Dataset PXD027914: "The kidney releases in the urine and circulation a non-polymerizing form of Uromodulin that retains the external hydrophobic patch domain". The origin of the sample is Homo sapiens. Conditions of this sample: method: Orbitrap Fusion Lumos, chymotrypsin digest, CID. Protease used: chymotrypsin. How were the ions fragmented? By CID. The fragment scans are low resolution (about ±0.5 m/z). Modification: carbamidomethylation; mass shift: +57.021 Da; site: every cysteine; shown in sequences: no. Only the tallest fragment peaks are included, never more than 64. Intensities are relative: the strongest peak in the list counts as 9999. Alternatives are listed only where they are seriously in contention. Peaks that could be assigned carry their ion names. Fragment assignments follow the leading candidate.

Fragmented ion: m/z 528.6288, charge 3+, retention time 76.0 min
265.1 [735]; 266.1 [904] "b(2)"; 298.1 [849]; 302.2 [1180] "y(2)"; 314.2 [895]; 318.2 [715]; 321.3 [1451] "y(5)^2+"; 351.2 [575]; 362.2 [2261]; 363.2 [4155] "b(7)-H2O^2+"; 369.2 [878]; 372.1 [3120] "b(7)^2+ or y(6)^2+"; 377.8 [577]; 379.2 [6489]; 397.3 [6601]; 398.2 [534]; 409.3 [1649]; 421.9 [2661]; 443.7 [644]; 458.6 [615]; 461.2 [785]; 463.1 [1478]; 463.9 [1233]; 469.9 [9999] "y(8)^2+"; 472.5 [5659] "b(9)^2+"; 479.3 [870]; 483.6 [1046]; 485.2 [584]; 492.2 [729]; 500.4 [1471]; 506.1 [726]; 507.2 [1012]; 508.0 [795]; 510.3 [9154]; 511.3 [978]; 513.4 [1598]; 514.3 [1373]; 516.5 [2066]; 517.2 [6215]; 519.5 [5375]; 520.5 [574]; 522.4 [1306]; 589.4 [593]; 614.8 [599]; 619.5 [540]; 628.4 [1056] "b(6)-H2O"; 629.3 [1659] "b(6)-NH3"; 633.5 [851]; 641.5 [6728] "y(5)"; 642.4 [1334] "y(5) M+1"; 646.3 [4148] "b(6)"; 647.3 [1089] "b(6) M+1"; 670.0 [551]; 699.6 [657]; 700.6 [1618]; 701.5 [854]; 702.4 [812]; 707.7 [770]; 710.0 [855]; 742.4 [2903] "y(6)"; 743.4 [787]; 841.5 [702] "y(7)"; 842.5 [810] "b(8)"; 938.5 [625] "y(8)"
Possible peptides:
* QHGIPIPVTPKNPW | 99%
Mass error: +1.6 ppm; Share of listed intensity explained: 39%; Bond coverage: 6 of 13; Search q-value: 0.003; From protein: Argininosuccinate synthase (ASS1, P00966); Position in protein: 166-179; Taxon: Homo sapiens; Measured neutral mass: 1582.865 Da; Cleavage: one end was not made by the enzyme